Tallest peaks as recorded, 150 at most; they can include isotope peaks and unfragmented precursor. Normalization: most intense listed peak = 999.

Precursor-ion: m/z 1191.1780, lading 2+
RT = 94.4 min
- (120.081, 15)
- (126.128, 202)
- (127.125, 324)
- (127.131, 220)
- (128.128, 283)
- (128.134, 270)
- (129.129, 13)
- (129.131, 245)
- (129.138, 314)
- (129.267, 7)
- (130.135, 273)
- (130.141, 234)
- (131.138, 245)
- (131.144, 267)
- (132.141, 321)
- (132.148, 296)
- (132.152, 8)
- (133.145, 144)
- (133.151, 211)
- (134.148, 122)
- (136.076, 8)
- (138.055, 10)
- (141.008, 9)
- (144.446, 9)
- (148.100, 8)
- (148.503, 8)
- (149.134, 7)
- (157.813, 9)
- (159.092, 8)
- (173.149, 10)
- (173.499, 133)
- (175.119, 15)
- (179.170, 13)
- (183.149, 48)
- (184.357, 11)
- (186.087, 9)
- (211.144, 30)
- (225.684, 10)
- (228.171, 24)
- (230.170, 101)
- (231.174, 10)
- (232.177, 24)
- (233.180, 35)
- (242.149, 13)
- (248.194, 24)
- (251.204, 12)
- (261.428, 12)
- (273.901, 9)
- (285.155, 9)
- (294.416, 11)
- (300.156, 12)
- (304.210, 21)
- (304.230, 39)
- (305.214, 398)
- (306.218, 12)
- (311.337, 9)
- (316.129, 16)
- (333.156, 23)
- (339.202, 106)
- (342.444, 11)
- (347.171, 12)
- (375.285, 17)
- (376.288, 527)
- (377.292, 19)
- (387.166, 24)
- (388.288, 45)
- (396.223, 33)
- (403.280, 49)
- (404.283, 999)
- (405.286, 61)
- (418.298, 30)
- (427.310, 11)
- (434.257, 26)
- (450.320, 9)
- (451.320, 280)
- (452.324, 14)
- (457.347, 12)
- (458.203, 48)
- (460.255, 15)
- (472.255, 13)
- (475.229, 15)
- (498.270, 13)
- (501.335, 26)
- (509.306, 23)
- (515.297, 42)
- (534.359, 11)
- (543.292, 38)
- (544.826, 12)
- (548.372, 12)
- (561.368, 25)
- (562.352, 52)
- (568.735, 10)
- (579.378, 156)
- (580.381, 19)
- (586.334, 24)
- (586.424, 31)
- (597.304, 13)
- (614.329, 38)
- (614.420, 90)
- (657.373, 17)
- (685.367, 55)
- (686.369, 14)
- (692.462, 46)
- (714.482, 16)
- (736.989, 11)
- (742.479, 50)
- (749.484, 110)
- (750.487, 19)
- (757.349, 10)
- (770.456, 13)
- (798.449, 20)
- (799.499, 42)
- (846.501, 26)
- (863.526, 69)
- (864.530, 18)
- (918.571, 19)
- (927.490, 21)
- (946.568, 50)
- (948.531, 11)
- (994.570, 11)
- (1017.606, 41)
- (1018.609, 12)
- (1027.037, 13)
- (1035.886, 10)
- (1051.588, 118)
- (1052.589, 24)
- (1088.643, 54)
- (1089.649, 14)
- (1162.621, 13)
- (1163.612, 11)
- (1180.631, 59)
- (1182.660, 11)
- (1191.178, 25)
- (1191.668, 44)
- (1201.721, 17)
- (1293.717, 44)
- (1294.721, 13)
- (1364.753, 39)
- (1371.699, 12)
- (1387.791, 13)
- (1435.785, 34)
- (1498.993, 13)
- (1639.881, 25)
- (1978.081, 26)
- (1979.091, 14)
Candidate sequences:
1) [TMTpro]-VPLQGFAALEGMNGIQK[TMTpro]	almost certain
Modifications: a TMTpro tag on the N-terminus and a TMTpro tag on K17 | Formula: C95[13C]14H179N23[15N]4O29S | Calculated mass: 2380.3434 Da | Error: -0.8 ppm | Bonds covered: 16 of 16 | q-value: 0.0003
Ions assigned: 404.283 is b_1, 376.288 is a_1, 305.214 is intact tag, 127.125 is reporter ion, 132.141 is reporter ion, 129.138 is reporter ion, 132.148 is reporter ion, 128.128 is reporter ion, 451.320 is y_1, 130.135 is reporter ion, 128.134 is reporter ion, 131.144 is reporter ion, 129.131 is reporter ion, 131.138 is reporter ion, 130.141 is reporter ion, 127.131 is reporter ion, 133.151 is reporter ion, 126.128 is reporter ion, 579.378 is y_2, 133.145 is reporter ion, 134.148 is reporter ion, 1051.588 is y_7, 749.484 is y_4, 339.202 is int PLQ, 614.420 is b_3, 863.526 is y_5, 405.286 is b_1 iso1, 1180.631 is y_8, 1088.643 is b_8, 562.352 is y_2-NH3, 742.479 is b_4, 946.568 is b_6, 183.149 is int PL-CO, 692.462 is y_3, 1293.717 is y_9, 799.499 is b_5, 1017.606 is b_7, 1364.753 is y_10, 614.329 is int PLQGFA, 543.292 is int PLQGF, 1435.785 is y_11, 396.223 is int PLQG, 586.424 is a_3, 211.144 is int PL, 846.501 is y_5-NH3, 1978.081 is y_16, 501.335 is b_2, 1639.881 is y_13, 561.368 is y_2-H2O, 1191.178 is precursor++, 1052.589 is y_7 iso1, 333.156 is int QGF, 377.292 is a_1 iso1, 750.487 is y_4 iso1, 580.381 is y_2 iso1, 918.571 is a_6, 864.530 is y_5 iso1, 1201.721 is b_9, 714.482 is a_4, 120.081 is F immonium, 452.324 is y_1 iso1, 1979.091 is y_16 iso1, 1089.649 is b_8 iso1, 1162.621 is y_8-H2O, 242.149 is int LQ, 129.129 is reporter ion, 1387.791 is b_11, 1294.721 is y_9 iso1, 1018.609 is b_7 iso1, 300.156 is int LEG, 347.171 is int GFAA, 306.218 is intact tag iso1, 1182.660 is precursor-NH3++, 994.570 is y_6, 186.087 is int QG, 285.155 is int NGI, 132.152 is reporter ion

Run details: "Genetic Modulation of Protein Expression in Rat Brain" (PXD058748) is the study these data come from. The biological material was derived from Rattus norvegicus. Sample details: material: whole brain. enzyme=trypsin. Instrument: Orbitrap Fusion; fragmentation: HCD.